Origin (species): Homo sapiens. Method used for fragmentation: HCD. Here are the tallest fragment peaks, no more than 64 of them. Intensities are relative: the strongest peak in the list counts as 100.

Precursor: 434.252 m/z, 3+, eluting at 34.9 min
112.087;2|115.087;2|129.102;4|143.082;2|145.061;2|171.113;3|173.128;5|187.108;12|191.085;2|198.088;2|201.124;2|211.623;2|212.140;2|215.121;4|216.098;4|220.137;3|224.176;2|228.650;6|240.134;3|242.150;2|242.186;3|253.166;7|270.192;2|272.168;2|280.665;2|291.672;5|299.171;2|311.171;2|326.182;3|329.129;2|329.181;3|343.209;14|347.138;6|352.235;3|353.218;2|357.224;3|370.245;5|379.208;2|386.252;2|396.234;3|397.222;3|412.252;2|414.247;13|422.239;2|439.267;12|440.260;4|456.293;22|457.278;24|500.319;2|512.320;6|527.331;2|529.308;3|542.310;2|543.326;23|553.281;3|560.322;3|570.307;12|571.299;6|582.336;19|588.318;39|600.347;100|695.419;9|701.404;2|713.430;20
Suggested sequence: KLQSMLGSLRPA - almost certain
Elemental formula: C56H101N17O16S | Explained intensity: 85% | Cleavages seen: 9 of 11 | Protein: Tetratricopeptide repeat protein 5 (TTC5, Q8N0Z6) | Location: 288-299 | Protein's organism: Homo sapiens | Measured neutral mass: 1299.734 Da | Residues the ladder does not order: K1-L2, P11-A12
Interpreted peaks:
  112.087 Imm-R-NH3
  145.061 int(GS)
  171.113 int(LG)
  173.128 int(SL-CO)
  187.108 y2
  198.088 int(QS-H2O)
  201.124 int(SL)
  216.098 int(QS)
  220.137 b4-H2O++
  224.176 b2-H2O
  228.650 y4++
  242.150 int(LQ)
  242.186 b2
  270.192 int(LR)
  272.168 y5++
  291.672 y6-H2O++
  311.171 y9+++
  326.182 y3-NH3
  329.129 int(QSM-H2O)
  329.181 int(LQS)
  343.209 y3
  347.138 int(QSM)
  352.235 b3-H2O
  353.218 b3-NH3
  357.224 int(SLR)
  370.245 b3
  414.247 int(GSLR)
  439.267 b4-H2O
  456.293 y4
  457.278 b4
  543.326 y5
  560.322 a5
  570.307 b5-H2O
  582.336 y6-H2O
  588.318 b5
  600.347 y6
  695.419 y7-H2O
  701.404 b6
  713.430 y7